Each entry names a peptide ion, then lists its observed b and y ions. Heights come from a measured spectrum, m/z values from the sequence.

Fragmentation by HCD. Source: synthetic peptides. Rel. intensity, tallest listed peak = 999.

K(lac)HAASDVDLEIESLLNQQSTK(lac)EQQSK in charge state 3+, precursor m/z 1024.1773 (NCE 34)
147.113	223	y1
234.145	100	y2
338.182	316	b2
362.203	242	y3
409.219	214	b3
480.257	113	b4
490.262	143	y4
505.251	121	b9^2
569.772	371	b10^2
619.305	500	y5
682.315	120	b6
734.352	127	b13^2
781.384	225	b7
819.421	268	y6
896.411	596	b8
920.468	216	y7
1007.500	565	y8
1009.495	442	b9
1135.559	180	y9
1138.537	999	b10
1251.622	175	b11
1252.622	124	y21^2
1377.661	327	y11
1490.745	178	y12

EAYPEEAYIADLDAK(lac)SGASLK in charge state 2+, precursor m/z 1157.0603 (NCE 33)
147.113	282	y1
201.087	999	b2
562.320	381	y6
590.246	427	b5
833.473	453	y8
948.500	637	y9
1061.584	919	y10
1247.648	975	y12
1360.732	854	y13

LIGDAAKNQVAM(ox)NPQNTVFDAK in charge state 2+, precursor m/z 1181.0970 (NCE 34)
147.113	516	y1
218.150	813	y2
227.175	196	b2
333.177	360	y3
470.261	184	b5
480.245	999	y4
541.298	287	b6
541.304	287	b11^2
579.314	600	y5
680.361	423	y6
783.436	268	b8
794.404	223	y7
1010.563	177	b10

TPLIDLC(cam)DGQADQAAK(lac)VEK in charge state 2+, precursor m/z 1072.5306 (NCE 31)
147.113	117	y1
199.108	260	b2
276.155	190	y2
312.192	999	b3
375.224	267	y3
425.276	375	b4
516.272	2	y9^2
540.303	545	b5
575.340	344	y4
646.377	256	y5
653.387	195	b6
666.326	10	y12^2
717.414	146	y6
746.341	2	y13^2
813.417	18	b7
845.473	142	y7
928.444	12	b8
960.500	102	y8
985.466	141	b9
1031.537	236	y9
1113.525	8	b10
1159.595	83	y10
1184.562	16	b11
1216.617	292	y11
1331.644	234	y12
1832.870	7	y16

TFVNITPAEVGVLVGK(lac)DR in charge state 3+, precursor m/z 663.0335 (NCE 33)
175.119	647	y1
249.123	238	b2
290.146	61	y2
323.680	41	y5^2
348.192	46	b3
462.235	76	b4
490.262	72	y3
547.283	999	y4
575.319	124	b5
646.352	792	y5
676.366	117	b6
759.436	462	y6
844.456	49	b8
858.504	59	y7
915.526	388	y8
973.499	138	b9
1014.594	65	y9
1129.589	137	b11
1214.674	34	y11
1228.657	40	b12
1311.727	86	y12
1412.774	24	y13

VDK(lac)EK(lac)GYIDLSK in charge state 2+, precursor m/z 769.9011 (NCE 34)
147.113	999	y1
215.103	171	b2
234.145	473	y2
347.229	202	y3
398.216	75	y7^2
415.219	290	b3
462.256	376	y4
544.261	81	b4
575.340	143	y5
738.403	64	y6
795.425	519	y7
995.541	271	y8
1124.583	152	y9

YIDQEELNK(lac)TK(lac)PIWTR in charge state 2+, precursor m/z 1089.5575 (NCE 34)
175.119	319	y1
276.167	120	y2
277.155	166	b2
392.182	115	b3
462.246	285	y3
672.383	999	y5
872.499	273	y6
973.547	393	y7
1173.663	238	y8
1287.706	425	y9
1400.790	303	y10
1529.832	69	y11
1658.875	110	y12
1902.948	68	b14

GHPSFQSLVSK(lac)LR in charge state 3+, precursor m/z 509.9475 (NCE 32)
175.119	355	y1
190.090	8	b4^2
195.088	172	b2
244.663	4	y3^2
288.179	294	y4^2
292.140	18	b3
327.653	28	b6^2
337.713	46	y5^2
371.169	51	b7^2
379.172	45	b4
394.255	7	y6^2
427.711	4	b8^2
488.319	72	y3
526.241	50	b5
575.351	999	y4
654.299	87	b6
674.420	659	y5
741.331	184	b7
787.504	77	y6
854.416	61	b8
874.536	92	y7
953.484	8	b9
1002.594	6	y8
1040.516	9	b10
1149.663	1	y9